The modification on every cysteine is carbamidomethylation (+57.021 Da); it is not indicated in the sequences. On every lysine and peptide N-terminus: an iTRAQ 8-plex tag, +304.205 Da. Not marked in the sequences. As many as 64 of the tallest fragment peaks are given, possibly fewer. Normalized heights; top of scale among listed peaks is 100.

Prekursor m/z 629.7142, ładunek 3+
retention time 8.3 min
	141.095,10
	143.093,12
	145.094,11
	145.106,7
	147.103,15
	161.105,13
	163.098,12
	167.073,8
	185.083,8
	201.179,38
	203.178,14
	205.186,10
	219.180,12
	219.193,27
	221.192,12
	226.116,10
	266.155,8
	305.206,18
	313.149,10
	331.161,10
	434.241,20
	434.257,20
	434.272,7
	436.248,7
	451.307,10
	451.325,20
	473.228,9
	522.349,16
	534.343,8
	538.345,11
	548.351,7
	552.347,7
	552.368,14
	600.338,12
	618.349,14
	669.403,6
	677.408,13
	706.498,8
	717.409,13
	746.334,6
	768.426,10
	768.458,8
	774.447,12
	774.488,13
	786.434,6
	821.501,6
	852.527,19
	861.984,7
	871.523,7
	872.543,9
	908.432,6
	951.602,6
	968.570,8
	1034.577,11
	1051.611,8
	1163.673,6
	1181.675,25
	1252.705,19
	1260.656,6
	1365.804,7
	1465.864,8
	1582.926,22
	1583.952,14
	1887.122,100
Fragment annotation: 451.325 = y(1) +K; 522.349 = y(2) +A; 821.501 = y(5) +DAI; 852.527 = b(2) +KD; 951.602 = b(3) +V; 1181.675 = b(5) +DD; 1252.705 = b(6) +A; 1365.804 = b(7) +I; 1163.673 = b(5)-H2O; 618.349 = b(6)-NH3++; 1887.122 = precursor
Shortlist:
1) KDVDDAIAK	99%
Modified residues: only the fixed ones
Mass error: -1.8 ppm
Intensity explained: 29%
Bond coverage: 7 of 8
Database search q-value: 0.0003
Order not shown by the fragments: K1-D2

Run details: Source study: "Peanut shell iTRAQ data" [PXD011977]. The biological source of the sample is Arachis hypogaea. Recorded for this sample: run type: fraction series; material: shell; extract: high-pH reversed-phase peptide fraction; itraq channels: mixed treatment conditions. Peptides were generated by digestion with trypsin. Spectra from TripleTOF 5600.